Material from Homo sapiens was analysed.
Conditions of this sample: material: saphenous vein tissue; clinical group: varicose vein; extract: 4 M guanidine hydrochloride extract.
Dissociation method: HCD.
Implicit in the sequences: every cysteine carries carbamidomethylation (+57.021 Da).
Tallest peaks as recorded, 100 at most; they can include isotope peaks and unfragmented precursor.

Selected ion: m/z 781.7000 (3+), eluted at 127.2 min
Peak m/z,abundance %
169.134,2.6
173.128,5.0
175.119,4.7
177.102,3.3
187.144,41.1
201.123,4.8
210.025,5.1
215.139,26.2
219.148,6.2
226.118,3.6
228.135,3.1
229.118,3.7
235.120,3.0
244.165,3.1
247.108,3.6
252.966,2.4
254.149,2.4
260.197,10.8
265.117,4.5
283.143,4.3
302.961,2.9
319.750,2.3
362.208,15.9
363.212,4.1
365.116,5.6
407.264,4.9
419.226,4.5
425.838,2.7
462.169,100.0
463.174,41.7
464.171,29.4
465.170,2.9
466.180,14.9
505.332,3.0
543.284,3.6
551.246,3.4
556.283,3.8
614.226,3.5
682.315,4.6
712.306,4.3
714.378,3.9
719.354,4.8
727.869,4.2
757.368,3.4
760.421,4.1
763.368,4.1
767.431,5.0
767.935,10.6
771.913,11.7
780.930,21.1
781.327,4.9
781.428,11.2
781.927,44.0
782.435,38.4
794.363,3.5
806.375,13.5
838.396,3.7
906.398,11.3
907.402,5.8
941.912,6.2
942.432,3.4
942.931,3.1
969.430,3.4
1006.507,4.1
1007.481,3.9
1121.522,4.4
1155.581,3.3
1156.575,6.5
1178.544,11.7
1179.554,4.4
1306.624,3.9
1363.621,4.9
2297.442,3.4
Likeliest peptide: TLFVAGFEDGGAGDSLSYHSGQK
Confidence: 0.99
Modified residues: none; Precursor error: -1.4 ppm; Share of listed intensity explained: 25%; Cleavages seen: 12 of 22; Protein's organism: Homo sapiens; Observed mass: 2342.078 Da; Order not fixed by the main ion series: T1-L2, G6-D9, G10-A12, S15-L16, S20-K23
Peak annotations: 187.144 -> a2, 215.139 -> b2, 228.135 -> int. VAG, 362.208 -> b3, 363.212 -> b3 13C, 419.226 -> y4, 556.283 -> y5, 682.315 -> y14^2+, 719.354 -> y6, 806.375 -> y7, 906.398 -> y18^2+, 941.912 -> y19^2+, 1006.507 -> y9, 1121.522 -> y10, 1178.544 -> y11, 1179.554 -> y11 13C, 1363.621 -> y14